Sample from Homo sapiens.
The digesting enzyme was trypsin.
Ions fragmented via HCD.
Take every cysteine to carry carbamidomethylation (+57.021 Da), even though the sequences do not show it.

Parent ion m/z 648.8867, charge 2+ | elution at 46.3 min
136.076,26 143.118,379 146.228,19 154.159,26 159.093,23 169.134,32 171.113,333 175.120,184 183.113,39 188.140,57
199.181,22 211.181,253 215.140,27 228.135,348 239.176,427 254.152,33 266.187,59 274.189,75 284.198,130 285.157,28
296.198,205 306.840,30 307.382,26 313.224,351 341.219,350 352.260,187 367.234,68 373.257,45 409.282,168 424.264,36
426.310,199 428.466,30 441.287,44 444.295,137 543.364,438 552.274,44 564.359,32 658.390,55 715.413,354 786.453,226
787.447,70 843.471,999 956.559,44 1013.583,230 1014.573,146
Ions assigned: 143.118 = a2, 171.113 = b2, 175.120 = y1, 228.135 = int. GIG, 266.187 = b3-H2O, 274.189 = y2, 284.198 = b3, 313.224 = a4, 341.219 = b4, 373.257 = y3, 444.295 = y4, 543.364 = y5, 564.359 = b7-H2O, 658.390 = y6, 715.413 = y7, 786.453 = y8, 843.471 = y9, 956.559 = y10, 1013.583 = y11
Best hit: GLLGIGAGN(deam)VAVVR, secure
Taxon: Homo sapiens; Observed mass: 1295.759 Da